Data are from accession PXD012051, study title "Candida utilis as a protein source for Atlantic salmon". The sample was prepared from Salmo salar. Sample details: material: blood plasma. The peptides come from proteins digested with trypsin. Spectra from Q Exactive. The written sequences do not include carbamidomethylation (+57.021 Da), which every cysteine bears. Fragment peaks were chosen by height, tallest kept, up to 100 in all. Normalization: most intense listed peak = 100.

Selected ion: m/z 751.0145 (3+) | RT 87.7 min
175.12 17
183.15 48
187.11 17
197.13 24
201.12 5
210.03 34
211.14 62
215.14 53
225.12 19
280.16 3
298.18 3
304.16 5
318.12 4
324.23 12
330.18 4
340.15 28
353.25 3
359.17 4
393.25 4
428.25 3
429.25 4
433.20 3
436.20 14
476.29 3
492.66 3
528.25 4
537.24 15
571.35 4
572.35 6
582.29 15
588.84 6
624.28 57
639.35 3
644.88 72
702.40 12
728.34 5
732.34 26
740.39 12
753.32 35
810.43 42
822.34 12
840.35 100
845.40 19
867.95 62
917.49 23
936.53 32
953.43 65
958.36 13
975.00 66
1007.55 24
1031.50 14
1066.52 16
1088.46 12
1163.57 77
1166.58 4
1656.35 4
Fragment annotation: y1 at 175.12 | y2-17 at 318.12 | int(IPL) at 324.23 | y3 at 436.20 | y4 at 537.24 | y10^2+ at 582.29 | y5 at 624.28 | y6 at 753.32 | y7-18 at 822.34 | y7 at 840.35 | y8 at 953.43 | b9-17 at 958.36 | y9 at 1066.52 | b10 at 1088.46 | y10 at 1163.57
Assignment: GIDNQDCTAIPLISESTTCR (prob. 0.85); alternatively GIDNQDCTALPLISESTTCR (prob. 0.10)
The I/L forms fit the peaks equally well.
Mods: only the fixed ones
Precursor error: -1.8 ppm
Matched intensity: 38%
Bond coverage: 9 of 19
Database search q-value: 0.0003
Measured neutral mass: 2250.022 Da